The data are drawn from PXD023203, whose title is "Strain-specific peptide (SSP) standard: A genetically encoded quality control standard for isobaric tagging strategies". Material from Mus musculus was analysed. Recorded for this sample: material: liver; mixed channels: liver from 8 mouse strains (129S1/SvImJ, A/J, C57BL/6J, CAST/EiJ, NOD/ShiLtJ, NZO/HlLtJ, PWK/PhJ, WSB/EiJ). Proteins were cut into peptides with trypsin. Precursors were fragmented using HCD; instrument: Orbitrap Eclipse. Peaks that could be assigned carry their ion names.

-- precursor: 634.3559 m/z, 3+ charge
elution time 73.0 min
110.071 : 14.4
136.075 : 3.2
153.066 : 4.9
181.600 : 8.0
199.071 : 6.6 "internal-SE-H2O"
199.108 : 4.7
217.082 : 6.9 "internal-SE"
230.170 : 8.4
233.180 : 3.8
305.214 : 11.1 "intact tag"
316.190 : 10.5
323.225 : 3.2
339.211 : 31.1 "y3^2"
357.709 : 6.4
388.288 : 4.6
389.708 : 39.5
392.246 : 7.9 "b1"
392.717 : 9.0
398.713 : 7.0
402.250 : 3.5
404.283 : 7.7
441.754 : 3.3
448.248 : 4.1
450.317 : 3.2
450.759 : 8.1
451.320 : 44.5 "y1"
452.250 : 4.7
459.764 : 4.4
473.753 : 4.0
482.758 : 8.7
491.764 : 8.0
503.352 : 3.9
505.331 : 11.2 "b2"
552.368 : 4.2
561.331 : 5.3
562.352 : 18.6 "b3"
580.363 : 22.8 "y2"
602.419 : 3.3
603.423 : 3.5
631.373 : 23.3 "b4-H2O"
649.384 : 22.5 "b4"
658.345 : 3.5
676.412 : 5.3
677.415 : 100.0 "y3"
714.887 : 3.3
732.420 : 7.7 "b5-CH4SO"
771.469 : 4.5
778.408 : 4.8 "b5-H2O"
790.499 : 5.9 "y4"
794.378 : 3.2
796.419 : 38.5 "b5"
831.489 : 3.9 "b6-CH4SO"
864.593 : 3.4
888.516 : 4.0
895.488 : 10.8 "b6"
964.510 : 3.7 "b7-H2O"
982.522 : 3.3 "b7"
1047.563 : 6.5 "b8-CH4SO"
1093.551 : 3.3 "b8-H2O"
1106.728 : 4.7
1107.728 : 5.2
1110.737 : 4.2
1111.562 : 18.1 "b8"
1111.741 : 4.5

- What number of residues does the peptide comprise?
  Length: 12 residues.

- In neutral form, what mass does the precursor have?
  Computed: 1900.046 Da. Method: (m/z − 1.00728) × 3.

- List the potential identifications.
  [+304.2071]-SLGSM[+15.9949]VSEIPEK[+304.2071] [99%]

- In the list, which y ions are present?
  y1, y2, y3 and y4.

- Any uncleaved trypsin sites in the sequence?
  Missed sites: 0.

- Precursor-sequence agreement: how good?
  The m/z should be 634.3564 in theory, so the error is -0.7 ppm.